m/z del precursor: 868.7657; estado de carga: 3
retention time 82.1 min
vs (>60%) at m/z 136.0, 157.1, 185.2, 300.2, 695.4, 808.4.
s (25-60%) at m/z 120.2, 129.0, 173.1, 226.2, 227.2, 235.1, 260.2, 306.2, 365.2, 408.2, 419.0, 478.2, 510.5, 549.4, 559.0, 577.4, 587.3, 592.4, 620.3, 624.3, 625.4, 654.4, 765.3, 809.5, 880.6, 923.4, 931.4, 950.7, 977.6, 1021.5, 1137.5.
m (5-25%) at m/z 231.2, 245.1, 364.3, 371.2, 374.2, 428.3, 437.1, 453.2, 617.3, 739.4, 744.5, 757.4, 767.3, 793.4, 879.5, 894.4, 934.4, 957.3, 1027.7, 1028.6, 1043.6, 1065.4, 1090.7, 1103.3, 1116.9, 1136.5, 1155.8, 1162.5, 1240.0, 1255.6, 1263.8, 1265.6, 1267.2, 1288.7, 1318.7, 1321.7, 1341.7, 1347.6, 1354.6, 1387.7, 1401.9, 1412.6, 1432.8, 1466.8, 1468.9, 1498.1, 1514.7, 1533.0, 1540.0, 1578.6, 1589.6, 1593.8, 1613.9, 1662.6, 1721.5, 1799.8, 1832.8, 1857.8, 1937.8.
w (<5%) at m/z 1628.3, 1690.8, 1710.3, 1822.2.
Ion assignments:
imm F: 120.2
y1-H2O: 129.0
imm Y: 136.0
a2: 157.1
b2: 185.2
y2: 260.2
b3: 300.2
a4: 371.2
b8++: 408.2
y4: 510.5
y5: 624.3
y6: 695.4
b7-H2O: 739.4
b7: 757.4
y7: 808.4
y7 13C: 809.5
y8: 879.5
b9: 977.6
b10: 1090.7
b20++: 1116.9
y10: 1155.8
y13: 1514.7
b14: 1578.6
Top hit: LADVDKDGYLDDEEFALANHLIK (99%)
Matched intensity: 40% | Residues whose order the peaks leave open: L1-A2, V4-D7, D11-E13, I22-K23

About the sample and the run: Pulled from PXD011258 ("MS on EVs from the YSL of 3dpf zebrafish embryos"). Sample organism: Danio rerio. The sample was digested using trypsin. For these measurements the instrument was LTQ Orbitrap and fragmentation was done by HCD. Fragment tolerance: 0.5 m/z.